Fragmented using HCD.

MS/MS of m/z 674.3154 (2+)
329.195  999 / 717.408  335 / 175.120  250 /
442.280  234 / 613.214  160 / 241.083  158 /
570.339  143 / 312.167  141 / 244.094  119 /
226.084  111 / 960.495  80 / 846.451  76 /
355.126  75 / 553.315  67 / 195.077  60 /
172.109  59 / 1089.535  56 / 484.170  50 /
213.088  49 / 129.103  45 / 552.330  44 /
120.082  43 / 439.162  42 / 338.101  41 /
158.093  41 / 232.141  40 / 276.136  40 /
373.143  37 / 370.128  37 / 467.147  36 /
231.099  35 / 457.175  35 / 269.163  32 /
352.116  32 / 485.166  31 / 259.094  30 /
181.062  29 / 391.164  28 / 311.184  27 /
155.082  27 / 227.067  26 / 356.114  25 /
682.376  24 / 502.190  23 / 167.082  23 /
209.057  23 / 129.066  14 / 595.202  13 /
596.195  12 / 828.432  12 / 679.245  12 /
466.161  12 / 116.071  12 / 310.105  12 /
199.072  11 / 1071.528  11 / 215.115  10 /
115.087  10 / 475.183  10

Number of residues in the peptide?
Peptide length = 11 residues.

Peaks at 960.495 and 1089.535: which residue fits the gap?
Gap: 129.040 | Match: glutamate (E) | Residue mass: 129.043

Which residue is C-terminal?
Arginine, symbol R.

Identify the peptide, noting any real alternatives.
EEENEFQIPGR
Match confidence: high

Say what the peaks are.
- y1, 175.120
- y2, 232.141
- y3, 329.195
- y4, 442.280
- y5, 570.339
- y6, 717.408
- y7, 846.451
- y8, 960.495
- y9, 1089.535
- b2, 259.094
- y1-NH3, 158.093
- y2-NH3, 215.115
- y3-H2O, 311.184
- y3-NH3, 312.167
- y5-NH3, 553.315
- y9-H2O, 1071.528
- b2-H2O, 241.083
- b3-H2O, 370.128
- b4-H2O, 484.170
- b5-H2O, 613.214
- a2, 231.099
- PG internal, 155.082
- EN-H2O internal, 226.084
- EN internal, 244.094
- FQ internal, 276.136
- NEF internal, 391.164
- immonium F, 120.082

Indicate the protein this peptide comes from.
Spartin (SPART, Q8N0X7), residues 343 to 353.

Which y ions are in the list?
y1, y2, y3, y4, y5, y6, y7, y8 and y9.

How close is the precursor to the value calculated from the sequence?
The m/z should be 674.3124 in theory, so the error is +4.4 ppm.